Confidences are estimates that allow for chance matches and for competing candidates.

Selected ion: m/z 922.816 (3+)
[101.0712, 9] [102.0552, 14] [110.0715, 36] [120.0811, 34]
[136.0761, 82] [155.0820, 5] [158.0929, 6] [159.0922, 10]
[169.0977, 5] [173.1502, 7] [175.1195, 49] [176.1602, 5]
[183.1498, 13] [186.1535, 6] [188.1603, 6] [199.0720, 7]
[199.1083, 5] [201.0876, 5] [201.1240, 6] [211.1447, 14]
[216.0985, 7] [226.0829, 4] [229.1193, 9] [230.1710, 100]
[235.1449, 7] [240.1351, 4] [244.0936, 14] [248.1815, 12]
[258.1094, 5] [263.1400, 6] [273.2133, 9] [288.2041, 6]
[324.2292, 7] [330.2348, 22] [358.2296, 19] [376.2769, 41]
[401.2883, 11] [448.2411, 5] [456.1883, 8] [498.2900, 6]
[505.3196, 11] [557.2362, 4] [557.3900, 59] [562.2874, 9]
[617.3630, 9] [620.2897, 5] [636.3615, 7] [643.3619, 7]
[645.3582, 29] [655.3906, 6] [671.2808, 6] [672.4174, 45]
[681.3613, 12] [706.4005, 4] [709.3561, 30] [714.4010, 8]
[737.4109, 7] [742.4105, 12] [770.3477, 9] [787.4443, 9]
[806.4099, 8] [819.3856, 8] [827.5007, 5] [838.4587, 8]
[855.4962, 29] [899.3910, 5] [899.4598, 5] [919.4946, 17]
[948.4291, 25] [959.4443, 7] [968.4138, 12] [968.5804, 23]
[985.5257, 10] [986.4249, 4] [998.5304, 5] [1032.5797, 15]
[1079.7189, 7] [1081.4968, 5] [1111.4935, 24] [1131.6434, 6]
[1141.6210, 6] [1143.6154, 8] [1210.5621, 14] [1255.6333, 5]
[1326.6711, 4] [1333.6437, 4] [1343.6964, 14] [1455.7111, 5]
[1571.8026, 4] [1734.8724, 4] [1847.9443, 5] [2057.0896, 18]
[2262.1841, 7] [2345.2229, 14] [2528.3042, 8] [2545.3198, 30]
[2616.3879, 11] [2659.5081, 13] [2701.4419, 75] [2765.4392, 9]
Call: (tmt)-QM(ox)GFPLIYVEAEQVEDDRLLR
Probability: 0.99
PTMs: a TMT 6/10/11-plex tag on the N-terminus and oxidation on M2
Molecular formula: C120[13C]4H197N30[15N]O38S
Calculated mass: 2765.4261 Da
Matched intensity: 54%
Bonds covered: 16 of 20
Source protein: Puromycin-sensitive aminopeptidase (NPEPPS, P55786)
Position in protein: 500-520
Precursor neutral mass: 2765.426 Da
Ions assigned: 175.1195 y1+, 288.2041 y2+, 401.2883 y3+, 557.3900 y4+, 672.4174 y5+, 787.4443 y6+, 1143.6154 y9+, 1343.6964 y11+, 1571.8026 y13+, 1734.8724 y14+, 1847.9443 y15+, 2262.1841 y19+, 358.2296 b1+, 562.2874 b3+, 709.3561 b4+, 806.4099 b5+, 919.4946 b6+, 1032.5797 b7+, 158.0929 y1-NH3+, 655.3906 y5-NH3+, 899.4598 y7-NH3+, 998.5304 y8-NH3+, 1255.6333 y10-NH3+, 1326.6711 y11-NH3+, 1455.7111 y12-NH3+, 2345.2229 y20-CH4SO+, 498.2900 b3-CH4SO+, 645.3582 b4-CH4SO+, 742.4105 b5-CH4SO+, 855.4962 b6-CH4SO+, 968.5804 b7-CH4SO+, 1131.6434 b8-CH4SO+, 330.2348 a1+, 681.3613 a4+, 324.2292 PLI internal, 101.0712 immonium Q, 102.0552 immonium E, 120.0811 immonium F, 136.0761 immonium Y, 230.1710 intact tag

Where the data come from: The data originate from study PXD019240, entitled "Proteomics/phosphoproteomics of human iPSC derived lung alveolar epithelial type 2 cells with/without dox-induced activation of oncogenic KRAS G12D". This sample is of Homo sapiens origin. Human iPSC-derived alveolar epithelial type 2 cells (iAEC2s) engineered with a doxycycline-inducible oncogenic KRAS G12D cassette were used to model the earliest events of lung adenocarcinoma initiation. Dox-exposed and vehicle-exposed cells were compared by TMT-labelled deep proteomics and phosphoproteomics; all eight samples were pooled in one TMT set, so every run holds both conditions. The sample: strain: iPSC line with NKX2-1 GFP and SFTPC tdTomato reporters; material: iPSC-derived alveolar epithelial type 2 cells; genotype: doxycycline-inducible KRAS G12D in AAVS1; extract: whole proteome; tmt mix: doxycycline vs vehicle. Proteins were cut into peptides with trypsin. MS instrument: Q Exactive HF-X. Where isotope peaks gave a fragment's charge, it was converted to its singly charged m/z.